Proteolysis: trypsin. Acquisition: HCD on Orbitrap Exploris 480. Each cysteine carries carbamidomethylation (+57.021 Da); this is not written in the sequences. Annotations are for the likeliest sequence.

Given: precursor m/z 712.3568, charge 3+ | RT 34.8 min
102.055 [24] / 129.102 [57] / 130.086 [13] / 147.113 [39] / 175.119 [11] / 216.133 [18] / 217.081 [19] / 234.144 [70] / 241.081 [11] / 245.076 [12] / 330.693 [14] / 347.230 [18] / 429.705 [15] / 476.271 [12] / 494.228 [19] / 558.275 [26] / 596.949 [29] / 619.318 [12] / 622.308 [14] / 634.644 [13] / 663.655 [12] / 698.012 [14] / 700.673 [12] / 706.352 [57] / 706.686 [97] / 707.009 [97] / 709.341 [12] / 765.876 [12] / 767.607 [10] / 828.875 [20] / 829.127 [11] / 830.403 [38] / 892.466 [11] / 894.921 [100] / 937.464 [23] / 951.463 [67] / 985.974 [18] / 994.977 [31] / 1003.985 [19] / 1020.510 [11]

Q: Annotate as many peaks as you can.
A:
147.11	y1
234.14	y2
347.23	y3
476.27	y4
892.47	y8
1020.51	y9
429.71	b7 2+
494.23	b8 2+
558.28	b9 2+
622.31	b10 2+
709.34	b12 2+
765.88	b13 2+
830.40	b14 2+
894.92	b15 2+
951.46	b16 2+
994.98	b17 2+
129.10	y1-H2O
130.09	y1-NH3
216.13	y2-H2O
985.97	b17-H2O 2+
706.35	prec-H2O 3+
706.69	prec-NH3 3+
102.06	imm E

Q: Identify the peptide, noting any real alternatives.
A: RREETGEEKQSSLEEISK
Confidence: confident, 99%

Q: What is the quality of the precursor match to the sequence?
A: Calculated m/z 712.3573 implies an error of -0.8 ppm.

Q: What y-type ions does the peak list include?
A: y1, y2, y3, y4, y8 and y9.